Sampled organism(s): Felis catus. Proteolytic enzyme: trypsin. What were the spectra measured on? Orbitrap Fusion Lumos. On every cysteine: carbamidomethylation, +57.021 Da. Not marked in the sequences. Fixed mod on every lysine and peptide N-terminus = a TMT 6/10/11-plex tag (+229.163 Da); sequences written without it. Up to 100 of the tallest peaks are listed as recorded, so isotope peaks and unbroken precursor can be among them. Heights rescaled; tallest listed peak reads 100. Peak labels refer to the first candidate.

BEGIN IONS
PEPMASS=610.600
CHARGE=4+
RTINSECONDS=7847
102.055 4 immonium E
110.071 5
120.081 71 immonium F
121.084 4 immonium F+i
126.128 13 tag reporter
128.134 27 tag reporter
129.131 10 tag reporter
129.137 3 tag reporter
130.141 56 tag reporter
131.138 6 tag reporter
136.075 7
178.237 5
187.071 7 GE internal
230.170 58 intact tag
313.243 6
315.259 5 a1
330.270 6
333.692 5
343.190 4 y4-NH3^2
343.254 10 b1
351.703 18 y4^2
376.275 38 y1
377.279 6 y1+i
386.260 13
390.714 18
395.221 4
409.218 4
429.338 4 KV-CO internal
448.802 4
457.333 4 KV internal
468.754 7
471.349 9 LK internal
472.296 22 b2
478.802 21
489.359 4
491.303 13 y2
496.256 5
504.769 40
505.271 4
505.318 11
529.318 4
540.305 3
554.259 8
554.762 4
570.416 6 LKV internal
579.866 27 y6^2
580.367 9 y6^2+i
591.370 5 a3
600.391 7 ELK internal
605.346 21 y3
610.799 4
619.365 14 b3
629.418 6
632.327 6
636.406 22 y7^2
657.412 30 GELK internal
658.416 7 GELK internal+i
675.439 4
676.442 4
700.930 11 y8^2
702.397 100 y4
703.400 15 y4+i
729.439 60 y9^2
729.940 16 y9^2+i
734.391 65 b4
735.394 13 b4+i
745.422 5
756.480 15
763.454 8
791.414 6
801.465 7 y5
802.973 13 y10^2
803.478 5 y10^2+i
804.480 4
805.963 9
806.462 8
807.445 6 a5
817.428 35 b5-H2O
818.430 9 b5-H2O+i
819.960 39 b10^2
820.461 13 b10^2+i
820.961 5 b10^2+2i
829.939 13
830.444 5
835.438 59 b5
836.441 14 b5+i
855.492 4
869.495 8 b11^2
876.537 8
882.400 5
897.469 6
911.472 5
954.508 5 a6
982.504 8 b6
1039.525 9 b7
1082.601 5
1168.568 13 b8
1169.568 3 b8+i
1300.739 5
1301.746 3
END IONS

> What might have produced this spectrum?
- IEFDTFGELKVPNDK [almost certain]